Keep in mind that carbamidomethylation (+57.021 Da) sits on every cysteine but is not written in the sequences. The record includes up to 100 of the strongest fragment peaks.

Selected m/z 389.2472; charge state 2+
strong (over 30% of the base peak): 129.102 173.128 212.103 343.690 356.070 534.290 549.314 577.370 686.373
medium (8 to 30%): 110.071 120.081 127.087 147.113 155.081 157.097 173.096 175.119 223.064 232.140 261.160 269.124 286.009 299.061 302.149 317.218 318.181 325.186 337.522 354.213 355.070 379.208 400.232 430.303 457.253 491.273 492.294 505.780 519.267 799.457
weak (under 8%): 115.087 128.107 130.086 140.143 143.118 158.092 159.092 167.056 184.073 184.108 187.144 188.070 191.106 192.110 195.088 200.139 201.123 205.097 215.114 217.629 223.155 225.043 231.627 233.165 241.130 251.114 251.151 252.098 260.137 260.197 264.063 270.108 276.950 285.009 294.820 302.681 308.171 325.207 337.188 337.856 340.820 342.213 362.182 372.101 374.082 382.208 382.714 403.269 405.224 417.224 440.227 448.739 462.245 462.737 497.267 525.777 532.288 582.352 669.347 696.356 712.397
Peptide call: SIFLGIK
P(correct): 95%
Other possibilities: none in contention
Formula: C38H64N8O9 | Theoretical neutral mass: 776.4796 Da | Share of listed intensity explained: 18% | Bonds covered: 5 of 6 | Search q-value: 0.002 | Species: Phaffia rhodozyma | Residues the ladder does not order: S1-I2
Labelled peaks: 147.113 -> y1 | 260.197 -> y2 | 317.218 -> y3 | 430.303 -> y4 | 577.370 -> y5 | 201.123 -> b2 | 129.102 -> y1-H2O | 130.086 -> y1-NH3 | 173.128 -> a2 | 120.081 -> immonium F

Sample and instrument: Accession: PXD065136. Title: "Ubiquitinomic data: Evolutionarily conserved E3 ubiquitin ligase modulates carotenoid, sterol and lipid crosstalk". The sample was prepared from Phaffia rhodozyma. Sample conditions: strain: CBS 6938; material: cells; time: 12 h culture; extract: K-ε-GG ubiquitin remnant peptide enrichment. Digested with trypsin. Spectra from Q Exactive HF-X, fragmentation method HCD.